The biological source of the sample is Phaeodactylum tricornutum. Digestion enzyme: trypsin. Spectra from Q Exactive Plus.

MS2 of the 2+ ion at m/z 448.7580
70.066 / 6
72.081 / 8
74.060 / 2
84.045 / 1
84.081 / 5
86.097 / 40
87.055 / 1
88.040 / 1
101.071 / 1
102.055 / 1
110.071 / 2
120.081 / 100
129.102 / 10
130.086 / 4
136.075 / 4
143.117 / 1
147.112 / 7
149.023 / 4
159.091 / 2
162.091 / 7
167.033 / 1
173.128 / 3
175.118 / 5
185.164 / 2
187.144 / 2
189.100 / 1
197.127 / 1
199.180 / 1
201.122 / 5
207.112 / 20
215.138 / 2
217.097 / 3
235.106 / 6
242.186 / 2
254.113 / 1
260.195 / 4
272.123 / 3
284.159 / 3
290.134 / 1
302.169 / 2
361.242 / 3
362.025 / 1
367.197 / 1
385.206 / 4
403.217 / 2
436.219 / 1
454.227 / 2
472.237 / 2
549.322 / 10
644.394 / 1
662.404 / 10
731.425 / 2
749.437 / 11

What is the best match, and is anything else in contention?
FSLTSTLK, probability 99%

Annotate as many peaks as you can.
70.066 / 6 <?>
72.081 / 8 <?>
74.060 / 2 <imm. T>
84.045 / 1 <?>
84.081 / 5 <imm. K-NH3>
86.097 / 40 <imm. L/I>
87.055 / 1 <?>
88.040 / 1 <?>
101.071 / 1 <?>
102.055 / 1 <?>
110.071 / 2 <?>
120.081 / 100 <imm. F>
129.102 / 10 <y1-H2O>
130.086 / 4 <y1-NH3>
136.075 / 4 <?>
143.117 / 1 <?>
147.112 / 7 <y1>
149.023 / 4 <?>
159.091 / 2 <?>
162.091 / 7 <?>
167.033 / 1 <?>
173.128 / 3 <internal-SL-CO>
175.118 / 5 <?>
185.164 / 2 <?>
187.144 / 2 <internal-LT-CO>
189.100 / 1 <?>
197.127 / 1 <internal-LT-H2O>
199.180 / 1 <?>
201.122 / 5 <internal-SL>
207.112 / 20 <a2>
215.138 / 2 <internal-LT>
217.097 / 3 <b2-H2O>
235.106 / 6 <b2>
242.186 / 2 <y2-H2O>
254.113 / 1 <?>
260.195 / 4 <y2>
272.123 / 3 <internal-TST-H2O>
284.159 / 3 <internal-SLT-H2O>
290.134 / 1 <internal-TST>
302.169 / 2 <internal-SLT>
361.242 / 3 <y3>
362.025 / 1 <?>
367.197 / 1 <?>
385.206 / 4 <?>
403.217 / 2 <internal-LTST>
436.219 / 1 <?>
454.227 / 2 <?>
472.237 / 2 <?>
549.322 / 10 <y5>
644.394 / 1 <y6-H2O>
662.404 / 10 <y6>
731.425 / 2 <y7-H2O>
749.437 / 11 <y7>

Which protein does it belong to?
Tic22-like protein (PTTT1_LOCUS9212, A0A8J9T7E1), residues 355 to 362.